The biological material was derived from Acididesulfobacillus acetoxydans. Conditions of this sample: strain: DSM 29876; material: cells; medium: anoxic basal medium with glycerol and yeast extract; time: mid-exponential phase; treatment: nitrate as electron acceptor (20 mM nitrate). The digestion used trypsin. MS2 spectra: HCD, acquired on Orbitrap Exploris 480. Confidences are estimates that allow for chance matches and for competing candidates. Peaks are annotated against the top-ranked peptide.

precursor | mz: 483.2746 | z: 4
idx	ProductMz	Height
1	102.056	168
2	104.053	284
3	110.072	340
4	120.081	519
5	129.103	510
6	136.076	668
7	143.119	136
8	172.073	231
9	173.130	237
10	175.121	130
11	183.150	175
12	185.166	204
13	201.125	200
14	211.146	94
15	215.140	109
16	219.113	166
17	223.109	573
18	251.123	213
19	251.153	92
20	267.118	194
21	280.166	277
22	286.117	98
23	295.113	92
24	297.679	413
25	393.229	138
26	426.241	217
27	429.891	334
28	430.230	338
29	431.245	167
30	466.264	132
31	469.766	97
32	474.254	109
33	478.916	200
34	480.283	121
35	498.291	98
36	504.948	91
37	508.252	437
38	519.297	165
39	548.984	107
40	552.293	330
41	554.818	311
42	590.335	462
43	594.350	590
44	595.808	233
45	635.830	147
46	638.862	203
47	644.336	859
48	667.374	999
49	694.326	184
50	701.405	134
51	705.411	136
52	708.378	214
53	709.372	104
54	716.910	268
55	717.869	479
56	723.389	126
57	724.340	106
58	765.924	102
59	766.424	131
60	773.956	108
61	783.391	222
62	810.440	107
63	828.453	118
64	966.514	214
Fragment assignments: 102.056 (immonium E) | 110.072 (immonium H) | 172.073 (b2) | 175.121 (y1) | 280.166 (y4 2+) | 286.117 (b3) | 426.241 (y11 3+) | 469.766 (y7 2+) | 519.297 (y8 2+) | 554.818 (y9 2+) | 590.335 (y10 2+) | 638.862 (y11 2+) | 667.374 (y12 2+) | 716.910 (y13 2+)
Peptide: GNNVLVGPAAVEHLDRLR
Reliability: very strong, 99%
Modified residues: none; Molecular formula: C83H140N28O25; Theoretical neutral mass: 1929.0544 Da; Matched intensity: 25%; Backbone bonds with an ion: 11 of 17; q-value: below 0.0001; From protein: Uncharacterized protein (DEACI_0292, A0A8S0XAB8); Precursor neutral mass: 1929.069 Da
Likely interfering peptide: LSPLSVSYMFPSHGSVEPGHRK, 5+, precursor 483.25. Ions: 201.125 (b2) | 498.291 (b5) | 594.350 (y5) | 723.389 (y6) | 966.514 (y9)